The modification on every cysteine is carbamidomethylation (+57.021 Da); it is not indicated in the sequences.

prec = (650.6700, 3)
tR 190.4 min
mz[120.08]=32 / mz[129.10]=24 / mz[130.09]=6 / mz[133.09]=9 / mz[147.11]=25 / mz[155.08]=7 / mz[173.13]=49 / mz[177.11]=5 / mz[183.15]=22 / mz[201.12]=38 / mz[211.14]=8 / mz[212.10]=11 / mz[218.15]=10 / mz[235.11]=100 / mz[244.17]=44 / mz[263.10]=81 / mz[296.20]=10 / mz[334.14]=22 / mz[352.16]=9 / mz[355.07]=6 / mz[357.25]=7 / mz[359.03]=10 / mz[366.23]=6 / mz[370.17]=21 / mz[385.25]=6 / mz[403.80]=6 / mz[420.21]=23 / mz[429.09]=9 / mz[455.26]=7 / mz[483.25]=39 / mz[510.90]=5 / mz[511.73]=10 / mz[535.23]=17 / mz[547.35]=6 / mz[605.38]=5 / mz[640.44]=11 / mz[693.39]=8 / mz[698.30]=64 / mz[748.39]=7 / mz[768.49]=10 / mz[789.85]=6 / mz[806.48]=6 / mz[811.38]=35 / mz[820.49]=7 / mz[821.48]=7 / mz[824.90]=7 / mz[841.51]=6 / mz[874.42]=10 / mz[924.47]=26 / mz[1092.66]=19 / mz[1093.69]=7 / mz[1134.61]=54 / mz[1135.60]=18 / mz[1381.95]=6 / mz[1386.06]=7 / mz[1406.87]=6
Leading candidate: DFAPGSQLPILLYDSDAK - 0.99
Elemental formula: C89H136N20O29
Calculated monoisotopic mass: 1948.9782 Da
Mass error: +5.1 ppm
Intensity explained: 64%
Backbone bonds with an ion: 10 of 17
From protein: Chloride intracellular channel protein 3 (CLIC3, O95833)
Protein positions: 55-72
Observed mass: 1948.988 Da
Stretches of unproven order: D1-F2, P4-L8, P9-I10, S15-D16
Assignments: 147.11 [y1], 218.15 [y2], 420.21 [y4], 535.23 [y5], 698.30 [y6], 811.38 [y7], 924.47 [y8], 1134.61 [y10], 263.10 [b2], 334.14 [b3], 129.10 [y1-18], 130.09 [y1-17], 201.12 [y2-17], 235.11 [a2], 155.08 [PG internal], 183.15 [LP-28 internal], 211.14 [LP internal], 370.17 [PGSQ internal], 483.25 [PGSQL internal], 120.08 [imm. F]

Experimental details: Organism of origin: Homo sapiens. The sample: strain: MCF7; material: cell line. Digest: trypsin. The fragmentation method was HCD.